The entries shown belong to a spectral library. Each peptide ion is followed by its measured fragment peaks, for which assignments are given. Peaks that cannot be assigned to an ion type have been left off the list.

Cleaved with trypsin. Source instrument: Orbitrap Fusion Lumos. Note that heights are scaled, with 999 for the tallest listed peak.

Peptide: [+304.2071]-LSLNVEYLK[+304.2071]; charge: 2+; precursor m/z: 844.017
<peaks>
mz=1269.743 int=146 = y8
mz=1236.720 int=338 = b8
mz=1123.625 int=256 = b7
mz=1069.621 int=255 = y6
mz=960.566 int=643 = b6
mz=955.586 int=187 = y5
mz=856.509 int=391 = y4
mz=835.016 int=229 = precursor-H2O 2+
mz=831.528 int=371 = b5
mz=727.466 int=383 = y3
mz=564.405 int=415 = y2
mz=505.332 int=354 = b2
mz=451.320 int=999 = y1
mz=418.300 int=658 = b1
mz=390.305 int=191 = a1
mz=305.215 int=438 = tag ion
</peaks>
Estimated confidence: confident, 99%

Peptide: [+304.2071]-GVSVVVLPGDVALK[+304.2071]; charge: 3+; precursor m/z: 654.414
<peaks>
mz=1003.604 int=289 = y7
mz=958.624 int=249 = b7
mz=845.539 int=632 = b6
mz=746.473 int=755 = b5
mz=647.404 int=841 = b4
mz=635.437 int=346 = y3
mz=564.404 int=454 = y2
mz=548.335 int=159 = b3
mz=502.308 int=289 = y7 2+
mz=451.320 int=999 = y1
mz=440.213 int=127 = PGDVA internal
mz=305.214 int=146 = tag ion
mz=270.108 int=350 = PGD internal
</peaks>
Estimated confidence: confident, 99%

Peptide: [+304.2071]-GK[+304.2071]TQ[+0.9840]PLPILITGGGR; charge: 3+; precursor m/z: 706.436
<peaks>
mz=1323.760 int=141 = y13
mz=1222.719 int=112 = y12
mz=1093.670 int=764 = y11
mz=883.533 int=999 = y9
mz=779.497 int=178 = b9 2+
mz=722.953 int=238 = b8 2+
mz=700.432 int=162 = precursor-H2O 3+
mz=673.398 int=248 = y7
mz=617.884 int=757 = b6 2+
mz=561.344 int=307 = b5 2+
mz=560.314 int=151 = y6
mz=512.817 int=711 = b4 2+
mz=447.231 int=187 = y5
</peaks>
Estimated confidence: confident, 98%

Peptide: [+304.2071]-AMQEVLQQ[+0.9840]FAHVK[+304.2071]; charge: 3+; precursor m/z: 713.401
<peaks>
mz=1275.734 int=82 = y8
mz=1233.652 int=115 = b8
mz=1104.610 int=100 = b7
mz=1034.598 int=161 = y6
mz=976.542 int=290 = b6
mz=905.550 int=173 = y5
mz=863.462 int=598 = b5
mz=764.394 int=742 = b4
mz=758.487 int=217 = y4
mz=707.733 int=87 = precursor-NH3 3+
mz=687.449 int=294 = y3
mz=635.351 int=232 = b3
mz=550.389 int=471 = y2
mz=507.291 int=183 = b2
mz=451.320 int=999 = y1
mz=376.252 int=187 = b1
mz=344.227 int=224 = y3 2+
mz=305.215 int=85 = tag ion
mz=258.109 int=100 = QE internal
mz=242.149 int=136 = LQ internal
mz=110.071 int=189 = immonium H
</peaks>
Estimated confidence: confident, 99%